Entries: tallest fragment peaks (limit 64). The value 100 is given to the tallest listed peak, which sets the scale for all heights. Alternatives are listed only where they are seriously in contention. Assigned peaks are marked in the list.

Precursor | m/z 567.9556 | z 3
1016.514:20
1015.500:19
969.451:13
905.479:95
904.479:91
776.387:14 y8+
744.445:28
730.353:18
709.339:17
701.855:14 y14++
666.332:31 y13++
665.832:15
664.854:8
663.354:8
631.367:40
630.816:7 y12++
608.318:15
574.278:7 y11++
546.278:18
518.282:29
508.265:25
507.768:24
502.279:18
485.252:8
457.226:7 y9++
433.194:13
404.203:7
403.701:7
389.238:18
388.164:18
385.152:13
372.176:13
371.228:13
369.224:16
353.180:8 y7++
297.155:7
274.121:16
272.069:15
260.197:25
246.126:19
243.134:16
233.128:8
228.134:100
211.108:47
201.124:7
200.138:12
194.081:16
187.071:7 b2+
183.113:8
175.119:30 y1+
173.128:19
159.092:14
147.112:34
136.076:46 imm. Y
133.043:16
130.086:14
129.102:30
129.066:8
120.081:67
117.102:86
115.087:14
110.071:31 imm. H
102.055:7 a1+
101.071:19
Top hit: EGLAALAYHAGLSDSAR
P(correct): 90%
Mods: none; Chemical formula: C73H116N22O25; Monoisotopic mass: 1700.8482 Da; Mass error: -1.9 ppm; Bonds covered: 9 of 16; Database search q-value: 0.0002; Taxon: Mus musculus; Measured neutral mass: 1700.845 Da; Residues the ladder does not order: E1-G2, A7-Y8, G11-A16

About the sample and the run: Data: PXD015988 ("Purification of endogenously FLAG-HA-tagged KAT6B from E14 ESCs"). Sample origin: Mus musculus. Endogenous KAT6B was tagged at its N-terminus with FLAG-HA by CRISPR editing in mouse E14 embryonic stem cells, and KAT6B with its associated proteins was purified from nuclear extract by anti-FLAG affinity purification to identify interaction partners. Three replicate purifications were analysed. Conditions of this sample: strain: E14 embryonic stem cells; material: nuclear extract; genotype: endogenous N-terminal FLAG-HA-tagged Kat6b; treatment: FLAG affinity purification, bait KAT6B; extract: anti-FLAG pull-down eluate, in-gel trypsin digest. Cleaved with trypsin. The fragmentation method was HCD, and the measurements were made on Orbitrap Fusion Lumos.